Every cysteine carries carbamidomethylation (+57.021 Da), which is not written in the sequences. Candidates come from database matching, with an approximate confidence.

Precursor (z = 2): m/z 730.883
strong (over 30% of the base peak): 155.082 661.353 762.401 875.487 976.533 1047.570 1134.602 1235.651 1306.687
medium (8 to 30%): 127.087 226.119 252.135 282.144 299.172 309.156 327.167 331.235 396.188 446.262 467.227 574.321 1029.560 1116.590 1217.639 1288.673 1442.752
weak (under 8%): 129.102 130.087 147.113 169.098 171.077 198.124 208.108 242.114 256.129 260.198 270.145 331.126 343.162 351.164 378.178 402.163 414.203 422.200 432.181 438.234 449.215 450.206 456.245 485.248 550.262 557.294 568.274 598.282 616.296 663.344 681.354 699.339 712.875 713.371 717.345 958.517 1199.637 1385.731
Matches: {"GPATSATLTSQDALK": "99%"}
PTMs: none | Calculated monoisotopic mass: 1459.7518 Da | Bonds covered: 13 of 14 | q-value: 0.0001 | Organism: Trichoplusia ni | Residues whose order the peaks leave open: G1-P2
What each peak is: 147.113 y1; 260.198 y2; 331.235 y3; 446.262 y4; 574.321 y5; 661.353 y6; 762.401 y7; 875.487 y8; 976.533 y9; 1047.570 y10; 1134.602 y11; 1235.651 y12; 1306.687 y13; 155.082 b2; 226.119 b3; 327.167 b4; 414.203 b5; 129.102 y1-H2O; 130.087 y1-NH3; 557.294 y5-NH3; 958.517 y9-H2O; 1029.560 y10-H2O; 1116.590 y11-H2O; 1217.639 y12-H2O; 1288.673 y13-H2O; 1385.731 y14-H2O; 208.108 b3-H2O; 309.156 b4-H2O; 396.188 b5-H2O; 467.227 b6-H2O; 568.274 b7-H2O; 681.354 b8-H2O; 127.087 a2; 198.124 a3; 299.172 a4; 169.098 internal PA; 252.135 internal PAT-H2O; 270.145 internal PAT; 331.126 internal SQD; 402.163 internal SQDA

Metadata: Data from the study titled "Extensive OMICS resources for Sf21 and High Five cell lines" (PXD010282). Species in the dataset: Spodoptera frugiperda and Trichoplusia ni. Conditions of this sample: strain: High Five; material: cells; extract: tryptic peptides, high pH reversed-phase prefractionated; method: MaxQuant Andromeda peak list, HCD FTMS. Protease: trypsin. Note that fragments of known charge are reported as if singly charged.